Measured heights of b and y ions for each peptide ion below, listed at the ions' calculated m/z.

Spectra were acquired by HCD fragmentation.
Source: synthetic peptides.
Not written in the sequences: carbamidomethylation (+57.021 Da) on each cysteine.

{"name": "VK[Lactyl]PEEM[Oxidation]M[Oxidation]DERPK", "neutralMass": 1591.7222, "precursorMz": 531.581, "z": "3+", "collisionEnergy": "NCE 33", "peak_mz": [147.113, 244.166, 300.192, 400.267, 401.686, 529.309, 534.228, 598.750, 644.336, 647.276, 655.330, 747.334, 791.372, 938.407, 1067.450, 1196.492], "intensity": [13, 15, 41, 11, 4, 36, 4, 7, 14, 100, 3, 4, 8, 4, 9, 5], "label": ["y(1)", "y(2)", "b(2)", "y(3)", "b(6)^2", "y(4)", "y(8)^2", "y(9)^2", "y(5)", "y(10)^2", "b(5)", "y(11)^2", "y(6)", "y(7)", "y(8)", "y(9)"]}

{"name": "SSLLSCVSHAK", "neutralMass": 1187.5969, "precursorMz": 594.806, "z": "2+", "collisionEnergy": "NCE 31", "peak_mz": [147.113, 175.071, 218.150, 288.155, 351.174, 355.209, 394.690, 401.239, 442.241, 451.232, 488.271, 507.774, 541.309, 701.340, 788.372, 901.456, 1014.540], "intensity": [27, 17, 10, 33, 2, 12, 3, 4, 20, 13, 2, 15, 8, 25, 100, 51, 9], "label": ["y(1)", "b(2)", "y(2)", "b(3)", "y(6)^2", "y(3)", "y(7)^2", "b(4)", "y(4)", "y(8)^2", "b(5)", "y(9)^2", "y(5)", "y(6)", "y(7)", "y(8)", "y(9)"]}

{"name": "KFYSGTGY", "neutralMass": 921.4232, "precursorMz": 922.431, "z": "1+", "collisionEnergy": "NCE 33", "peak_mz": [182.081, 239.103, 276.171, 340.150, 397.172, 439.234, 484.204, 526.266, 583.287, 647.267, 684.335, 741.357, 794.336], "intensity": [11, 32, 25, 24, 14, 100, 36, 47, 37, 54, 62, 26, 15], "label": ["y(1)", "y(2)", "b(2)", "y(3)", "y(4)", "b(3)", "y(5)", "b(4)", "b(5)", "y(6)", "b(6)", "b(7)", "y(7)"]}

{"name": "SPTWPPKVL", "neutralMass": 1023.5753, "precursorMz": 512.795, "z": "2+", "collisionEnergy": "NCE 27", "peak_mz": [132.102, 185.092, 231.170, 277.189, 286.140, 359.265, 370.229, 397.713, 447.248, 456.318, 469.279, 472.219, 553.371, 569.272, 666.325, 739.450, 794.420, 840.498], "intensity": [20, 10, 7, 2, 12, 1, 2, 2, 7, 5, 10, 11, 100, 2, 1, 14, 6, 9], "label": ["y(1)", "b(2)", "y(2)", "y(5)^2", "b(3)", "y(3)", "y(6)^2", "b(7)^2", "b(8)^2", "y(4)", "y(8)^2", "b(4)", "y(5)", "b(5)", "b(6)", "y(6)", "b(7)", "y(7)"]}